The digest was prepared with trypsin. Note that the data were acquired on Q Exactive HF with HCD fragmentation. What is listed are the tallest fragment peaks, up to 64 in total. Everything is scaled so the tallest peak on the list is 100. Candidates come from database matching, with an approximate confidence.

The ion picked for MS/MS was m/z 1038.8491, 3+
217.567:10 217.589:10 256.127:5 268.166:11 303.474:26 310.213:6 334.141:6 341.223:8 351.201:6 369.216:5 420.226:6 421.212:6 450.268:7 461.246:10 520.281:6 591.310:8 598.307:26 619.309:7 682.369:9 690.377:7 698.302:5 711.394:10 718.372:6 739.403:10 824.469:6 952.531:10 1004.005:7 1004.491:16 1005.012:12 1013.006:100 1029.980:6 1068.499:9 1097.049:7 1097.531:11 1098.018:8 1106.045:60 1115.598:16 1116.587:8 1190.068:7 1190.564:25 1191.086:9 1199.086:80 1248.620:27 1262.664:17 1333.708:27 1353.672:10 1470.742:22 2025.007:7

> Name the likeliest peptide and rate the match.
YSTGPIVWGEPGTNGQHAFYQLIHQGTR
How sure: 0.99

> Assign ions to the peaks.
- y(4), 461.246
- y(5), 598.307
- y(6), 711.394
- y(7), 824.469
- y(8), 952.531
- y(9), 1115.598
- y(10), 1262.664
- y(11), 1333.708
- y(12), 1470.742
- y(18), 2025.007
- y(18)(2+), 1013.006
- y(20)(2+), 1106.045
- y(21)(2+), 1199.086
- y(22)(2+), 1248.620
- y(24)(2+), 1353.672
- b(6), 619.309
- b(7), 718.372
- y(18)-H2O(2+), 1004.005
- y(18)-NH3(2+), 1004.491
- y(20)-H2O(2+), 1097.049
- y(20)-NH3(2+), 1097.531
- y(21)-H2O(2+), 1190.068
- y(21)-NH3(2+), 1190.564
- b(3)-H2O, 334.141
- a(6), 591.310
- TGP internal, 256.127
- GPI internal, 268.166
- PIV internal, 310.213
- TGPI internal, 369.216

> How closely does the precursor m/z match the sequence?
By calculation the m/z is 1038.8442, which means an error of +4.7 ppm.

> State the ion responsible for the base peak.
At m/z 1013.006: y(18)(2+), corresponding to the last 18 residues (PGTNGQHAFYQLIHQGTR), charge 2+.

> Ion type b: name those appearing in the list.
b6 and b7.

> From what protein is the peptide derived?
Glucose-6-phosphate isomerase (Pgi, P52029), residues 377 to 404.